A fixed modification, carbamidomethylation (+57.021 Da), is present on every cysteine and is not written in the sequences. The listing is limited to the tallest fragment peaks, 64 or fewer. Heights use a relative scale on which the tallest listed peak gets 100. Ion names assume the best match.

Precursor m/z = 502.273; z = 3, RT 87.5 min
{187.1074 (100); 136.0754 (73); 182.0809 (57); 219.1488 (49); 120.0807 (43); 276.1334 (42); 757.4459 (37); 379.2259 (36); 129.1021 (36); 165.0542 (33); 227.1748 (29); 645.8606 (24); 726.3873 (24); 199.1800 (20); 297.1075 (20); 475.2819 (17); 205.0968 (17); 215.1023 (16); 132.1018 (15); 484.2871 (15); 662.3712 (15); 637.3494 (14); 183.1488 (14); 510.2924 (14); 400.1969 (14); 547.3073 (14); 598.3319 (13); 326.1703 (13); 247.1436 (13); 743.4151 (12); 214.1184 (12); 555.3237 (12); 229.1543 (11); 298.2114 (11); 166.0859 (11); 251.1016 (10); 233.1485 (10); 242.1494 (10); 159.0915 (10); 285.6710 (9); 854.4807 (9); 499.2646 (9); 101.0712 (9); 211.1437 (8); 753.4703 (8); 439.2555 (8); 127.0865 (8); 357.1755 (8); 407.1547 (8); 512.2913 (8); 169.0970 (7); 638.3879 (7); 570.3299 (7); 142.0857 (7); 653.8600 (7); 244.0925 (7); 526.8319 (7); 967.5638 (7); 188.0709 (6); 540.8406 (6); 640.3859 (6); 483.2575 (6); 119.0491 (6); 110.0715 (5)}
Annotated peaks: 182.08 [y1 +Y]; 297.11 [y2 +D]; 645.86 [y11^2+]; 215.10 [b2 +DV]; 499.26 [b5 +ARG]; 598.33 [b6 +V]; 726.39 [b7 +Q]; 854.48 [b8 +K]; 967.56 [b9 +I]; 484.29 [b9^2+]; 662.37 [b12^2+ +LQD]; 407.15 [y3-H2O]; 637.35 [y11-NH3^2+]; 475.28 [b9-H2O^2+]; 653.86 [b12-NH3^2+]; 187.11 [a2]; 357.18 [int LQD]; 101.07 [Imm-Q]; 136.08 [Imm-Y]
Potential peptides:
- DVARGVQKILQDY | almost certain, 99%
Mods: none
Monoisotopic mass: 1503.8045 Da
Intensity explained: 40%
Bond coverage: 8 of 12
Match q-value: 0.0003
Protein match: ATP synthase F(1) complex subunit beta, mitochondrial (ATP5F1B, P06576)
Protein positions: 419-431
Observed mass: 1503.797 Da

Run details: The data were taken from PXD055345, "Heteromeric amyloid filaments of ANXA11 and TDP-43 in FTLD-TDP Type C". The sample is from Homo sapiens. Sample conditions: material: prefrontal cortex, sarkosyl-insoluble filament extract; clinical group: FTLD-TDP type C; extract: sarkosyl-insoluble, chymotrypsin digest; fraction: 1. The protein sample was treated with chymotrypsin for digestion. Run on Q Exactive Plus, fragmented with HCD.